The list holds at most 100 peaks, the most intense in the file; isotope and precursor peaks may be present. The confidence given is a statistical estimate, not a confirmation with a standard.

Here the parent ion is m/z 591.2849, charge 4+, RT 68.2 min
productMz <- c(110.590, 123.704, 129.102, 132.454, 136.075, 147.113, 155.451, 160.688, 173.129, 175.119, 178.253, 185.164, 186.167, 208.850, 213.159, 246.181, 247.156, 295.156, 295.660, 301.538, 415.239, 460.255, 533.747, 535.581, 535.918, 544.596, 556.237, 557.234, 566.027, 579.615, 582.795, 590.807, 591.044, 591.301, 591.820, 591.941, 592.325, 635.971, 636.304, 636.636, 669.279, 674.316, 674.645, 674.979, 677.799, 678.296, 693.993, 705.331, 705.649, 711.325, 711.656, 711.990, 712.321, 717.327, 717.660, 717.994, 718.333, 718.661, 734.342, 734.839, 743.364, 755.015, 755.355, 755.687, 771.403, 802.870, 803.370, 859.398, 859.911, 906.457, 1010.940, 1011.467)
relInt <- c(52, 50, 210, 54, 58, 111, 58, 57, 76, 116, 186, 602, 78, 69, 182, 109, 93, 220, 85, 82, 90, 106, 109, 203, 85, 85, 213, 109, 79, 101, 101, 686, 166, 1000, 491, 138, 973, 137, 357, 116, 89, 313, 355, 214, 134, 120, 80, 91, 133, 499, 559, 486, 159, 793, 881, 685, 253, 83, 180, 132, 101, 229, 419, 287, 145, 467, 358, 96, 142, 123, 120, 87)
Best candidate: VLEDSTIHIKDYEDDERER
Confidence: 0.99
Elemental formula: C99H156N28O39 | Theoretical neutral mass: 2361.1084 Da | Neutral mass: 2361.110 Da | Order not shown by the fragments: S5-T6, K10-D11, Y12-D15, R17-E18
Identified fragments:
- 717.660: y17^3 iso1
- 717.327: y17^3
- 717.994: y17^3 iso2
- 185.164: a2
- 802.870: y12^2
- 755.355: y18^3 iso1
- 803.370: y12^2 iso1
- 674.645: y16^3 iso1
- 674.316: y16^3
- 755.687: y18^3 iso2
- 718.333: y17^3 iso3
- 755.015: y18^3
- 295.156: y4^2
- 674.979: y16^3 iso2
- 556.237: y8^2
- 535.581: y12^3
- 213.159: b2
- 734.342: y11^2
- 635.971: y15^3
- 677.799: y10^2
- 734.839: y11^2 iso1
- 678.296: y10^2 iso1
- 175.119: y1
- 460.255: y3
- 859.398: y13^2
- 669.279: y10-NH3^2
- 295.660: y4^2 iso1
- 535.918: y12^3 iso1
- 186.167: a2 iso1
- 136.075: imm(Y)

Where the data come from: Digestion: trypsin. Ions fragmented via HCD.